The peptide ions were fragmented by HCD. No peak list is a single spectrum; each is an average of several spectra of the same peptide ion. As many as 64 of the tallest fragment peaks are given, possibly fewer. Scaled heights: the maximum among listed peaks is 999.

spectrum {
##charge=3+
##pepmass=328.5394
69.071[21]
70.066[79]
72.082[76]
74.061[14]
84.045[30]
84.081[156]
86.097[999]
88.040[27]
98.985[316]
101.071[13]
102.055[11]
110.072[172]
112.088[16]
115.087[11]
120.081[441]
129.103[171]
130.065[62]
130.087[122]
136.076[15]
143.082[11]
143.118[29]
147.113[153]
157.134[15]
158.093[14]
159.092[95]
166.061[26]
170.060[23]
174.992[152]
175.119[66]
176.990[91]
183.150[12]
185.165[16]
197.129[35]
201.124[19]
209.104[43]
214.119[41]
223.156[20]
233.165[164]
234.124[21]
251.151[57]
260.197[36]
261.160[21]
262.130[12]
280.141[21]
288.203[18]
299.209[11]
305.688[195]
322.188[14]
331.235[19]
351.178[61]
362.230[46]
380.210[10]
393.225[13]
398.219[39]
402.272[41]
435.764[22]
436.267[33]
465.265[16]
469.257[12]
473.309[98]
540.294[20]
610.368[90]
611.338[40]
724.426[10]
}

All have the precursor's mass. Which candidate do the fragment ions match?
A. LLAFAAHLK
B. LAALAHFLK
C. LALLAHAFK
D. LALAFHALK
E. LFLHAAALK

E, peptide LFLHAAALK. A count of matched b and y ions gives 5 for A, 5 for B, 3 for C, 6 for D and 11 for E.

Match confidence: 99%
Ion assignments: 147.113 (y1), 74.061 (y1++), 260.197 (y2), 331.235 (y3), 402.272 (y4), 473.309 (y5), 610.368 (y6), 305.688 (y6++), 362.230 (y7++), 435.764 (y8++), 261.160 (b2), 129.103 (y1-H2O), 130.087 (y1-NH3), 233.165 (a2), 115.087 (internal AA-CO), 143.082 (internal AA), 209.104 (internal HA), 214.119 (internal AAA), 223.156 (internal LH-CO), 251.151 (internal LH), 280.141 (internal HAA), 322.188 (internal LHA), 351.178 (internal HAAA), 393.225 (internal LHAA), 398.219 (internal FLH), 469.257 (internal FLHA), 84.081 (imm(K-NH3)), 86.097 (imm(L/I)), 110.072 (imm(H)), 120.081 (imm(F))